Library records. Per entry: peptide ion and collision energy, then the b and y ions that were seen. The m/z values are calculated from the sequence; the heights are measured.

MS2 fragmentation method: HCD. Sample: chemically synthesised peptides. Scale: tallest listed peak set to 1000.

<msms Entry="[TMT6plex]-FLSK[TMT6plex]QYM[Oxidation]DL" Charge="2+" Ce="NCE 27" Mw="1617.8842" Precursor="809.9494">
<data>
<pt mz="377.239" intensity="180" ion="b1"/>
<pt mz="394.164" intensity="30" ion="y3"/>
<pt mz="467.810" intensity="60" ion="b4++"/>
<pt mz="490.323" intensity="150" ion="b2"/>
<pt mz="531.839" intensity="140" ion="b5++"/>
<pt mz="557.228" intensity="30" ion="y4"/>
<pt mz="577.355" intensity="50" ion="b3"/>
<pt mz="613.371" intensity="230" ion="b6++"/>
<pt mz="686.889" intensity="200" ion="b7++"/>
<pt mz="744.402" intensity="1000" ion="b8++"/>
<pt mz="934.613" intensity="40" ion="b4"/>
<pt mz="1042.544" intensity="40" ion="y6"/>
<pt mz="1062.671" intensity="50" ion="b5"/>
<pt mz="1129.576" intensity="60" ion="y7"/>
<pt mz="1242.660" intensity="40" ion="y8"/>
</data>
</msms>

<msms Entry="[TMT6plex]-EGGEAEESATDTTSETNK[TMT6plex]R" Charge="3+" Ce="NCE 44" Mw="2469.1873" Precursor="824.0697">
<data>
<pt mz="175.119" intensity="310" ion="y1"/>
<pt mz="266.692" intensity="30" ion="y2++"/>
<pt mz="323.714" intensity="10" ion="y3++"/>
<pt mz="359.213" intensity="370" ion="b1"/>
<pt mz="374.237" intensity="100" ion="y4++"/>
<pt mz="416.234" intensity="150" ion="b2"/>
<pt mz="438.759" intensity="10" ion="y5++"/>
<pt mz="473.256" intensity="240" ion="b3"/>
<pt mz="482.275" intensity="30" ion="y6++"/>
<pt mz="532.377" intensity="60" ion="y2"/>
<pt mz="532.799" intensity="30" ion="y7++"/>
<pt mz="583.322" intensity="150" ion="y8++"/>
<pt mz="602.298" intensity="1000" ion="b4"/>
<pt mz="640.836" intensity="20" ion="y9++"/>
<pt mz="646.420" intensity="30" ion="y3"/>
<pt mz="673.335" intensity="720" ion="b5"/>
<pt mz="691.360" intensity="20" ion="y10++"/>
<pt mz="747.467" intensity="130" ion="y4"/>
<pt mz="770.394" intensity="20" ion="y12++"/>
<pt mz="802.378" intensity="710" ion="b6"/>
<pt mz="834.916" intensity="10" ion="y13++"/>
<pt mz="876.510" intensity="50" ion="y5"/>
<pt mz="931.421" intensity="350" ion="b7"/>
<pt mz="963.542" intensity="120" ion="y6"/>
<pt mz="1018.453" intensity="170" ion="b8"/>
<pt mz="1056.498" intensity="10" ion="y18++"/>
<pt mz="1064.590" intensity="90" ion="y7"/>
<pt mz="1089.490" intensity="60" ion="b9"/>
<pt mz="1165.637" intensity="160" ion="y8"/>
<pt mz="1190.537" intensity="20" ion="b10"/>
<pt mz="1280.664" intensity="60" ion="y9"/>
<pt mz="1305.564" intensity="80" ion="b11"/>
<pt mz="1381.712" intensity="60" ion="y10"/>
<pt mz="1452.749" intensity="30" ion="y11"/>
<pt mz="1539.781" intensity="40" ion="y12"/>
<pt mz="1668.824" intensity="20" ion="y13"/>
</data>
</msms>

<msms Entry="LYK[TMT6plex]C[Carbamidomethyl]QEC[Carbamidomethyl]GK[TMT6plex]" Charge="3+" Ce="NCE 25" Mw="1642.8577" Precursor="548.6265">
<data>
<pt mz="277.155" intensity="110" ion="b2"/>
<pt mz="297.168" intensity="160" ion="y3++"/>
<pt mz="317.710" intensity="70" ion="b3++"/>
<pt mz="361.689" intensity="60" ion="y4++"/>
<pt mz="376.276" intensity="190" ion="y1"/>
<pt mz="397.725" intensity="70" ion="b4++"/>
<pt mz="425.718" intensity="40" ion="y5++"/>
<pt mz="433.297" intensity="630" ion="y2"/>
<pt mz="461.755" intensity="290" ion="b5++"/>
<pt mz="505.733" intensity="220" ion="y6++"/>
<pt mz="526.276" intensity="460" ion="b6++"/>
<pt mz="593.328" intensity="1000" ion="y3"/>
<pt mz="606.291" intensity="170" ion="b7++"/>
<pt mz="634.413" intensity="290" ion="b3"/>
<pt mz="684.362" intensity="510" ion="y7++"/>
<pt mz="722.370" intensity="680" ion="y4"/>
<pt mz="765.894" intensity="70" ion="y8++"/>
<pt mz="794.443" intensity="120" ion="b4"/>
<pt mz="850.429" intensity="90" ion="y5"/>
<pt mz="922.502" intensity="60" ion="b5"/>
</data>
</msms>

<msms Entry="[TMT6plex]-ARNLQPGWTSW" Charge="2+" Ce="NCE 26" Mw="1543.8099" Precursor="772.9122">
<data>
<pt mz="205.097" intensity="160" ion="y1"/>
<pt mz="292.129" intensity="190" ion="y2"/>
<pt mz="301.207" intensity="10" ion="b1"/>
<pt mz="393.177" intensity="60" ion="y3"/>
<pt mz="406.751" intensity="110" ion="b5++"/>
<pt mz="455.277" intensity="50" ion="b6++"/>
<pt mz="457.308" intensity="30" ion="b2"/>
<pt mz="483.788" intensity="100" ion="b7++"/>
<pt mz="571.351" intensity="30" ion="b3"/>
<pt mz="576.827" intensity="370" ion="b8++"/>
<pt mz="579.256" intensity="20" ion="y4"/>
<pt mz="627.351" intensity="570" ion="b9++"/>
<pt mz="670.867" intensity="630" ion="b10++"/>
<pt mz="684.435" intensity="90" ion="b4"/>
<pt mz="733.330" intensity="670" ion="y6"/>
<pt mz="812.494" intensity="1000" ion="b5"/>
<pt mz="861.389" intensity="20" ion="y7"/>
<pt mz="909.547" intensity="10" ion="b6"/>
<pt mz="966.568" intensity="120" ion="b7"/>
<pt mz="1152.648" intensity="170" ion="b8"/>
<pt mz="1244.617" intensity="20" ion="y10"/>
<pt mz="1253.695" intensity="110" ion="b9"/>
<pt mz="1340.727" intensity="40" ion="b10"/>
</data>
</msms>

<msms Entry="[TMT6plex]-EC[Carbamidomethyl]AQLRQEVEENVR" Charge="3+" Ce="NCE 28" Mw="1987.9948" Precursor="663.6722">
<data>
<pt mz="175.119" intensity="1000" ion="y1"/>
<pt mz="274.187" intensity="143" ion="y2"/>
<pt mz="359.213" intensity="214" ion="b1"/>
<pt mz="388.230" intensity="500" ion="y3"/>
<pt mz="494.266" intensity="643" ion="b6++"/>
<pt mz="517.273" intensity="571" ion="y4"/>
<pt mz="519.243" intensity="143" ion="b2"/>
<pt mz="558.295" intensity="143" ion="b7++"/>
<pt mz="579.797" intensity="71" ion="y9++"/>
<pt mz="590.281" intensity="214" ion="b3"/>
<pt mz="622.816" intensity="929" ion="b8++"/>
<pt mz="636.339" intensity="143" ion="y10++"/>
<pt mz="646.315" intensity="357" ion="y5"/>
<pt mz="672.351" intensity="428" ion="b9++"/>
<pt mz="718.339" intensity="428" ion="b4"/>
<pt mz="735.887" intensity="71" ion="y12++"/>
<pt mz="736.872" intensity="857" ion="b10++"/>
<pt mz="745.384" intensity="428" ion="y6"/>
<pt mz="801.393" intensity="714" ion="b11++"/>
<pt mz="815.902" intensity="286" ion="y13++"/>
<pt mz="831.423" intensity="71" ion="b5"/>
<pt mz="858.415" intensity="929" ion="b12++"/>
<pt mz="874.427" intensity="143" ion="y7"/>
<pt mz="907.949" intensity="357" ion="b13++"/>
<pt mz="1002.485" intensity="214" ion="y8"/>
</data>
</msms>

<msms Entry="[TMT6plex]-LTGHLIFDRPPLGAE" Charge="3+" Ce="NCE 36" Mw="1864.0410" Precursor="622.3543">
<data>
<pt mz="148.060" intensity="110" ion="y1"/>
<pt mz="219.098" intensity="40" ion="y2"/>
<pt mz="319.695" intensity="1000" ion="b4++"/>
<pt mz="343.254" intensity="50" ion="b1"/>
<pt mz="376.237" intensity="280" ion="b5++"/>
<pt mz="432.779" intensity="30" ion="b6++"/>
<pt mz="444.302" intensity="40" ion="b2"/>
<pt mz="486.256" intensity="10" ion="y5"/>
<pt mz="501.323" intensity="510" ion="b3"/>
<pt mz="583.309" intensity="110" ion="y6"/>
<pt mz="638.382" intensity="500" ion="b4"/>
<pt mz="641.877" intensity="50" ion="b9++"/>
<pt mz="739.410" intensity="90" ion="y7"/>
<pt mz="751.466" intensity="50" ion="b5"/>
<pt mz="795.472" intensity="20" ion="b12++"/>
<pt mz="823.983" intensity="70" ion="b13++"/>
<pt mz="854.437" intensity="120" ion="y8"/>
<pt mz="859.501" intensity="20" ion="b14++"/>
<pt mz="1001.505" intensity="410" ion="y9"/>
<pt mz="1114.589" intensity="230" ion="y10"/>
<pt mz="1227.673" intensity="50" ion="y11"/>
</data>
</msms>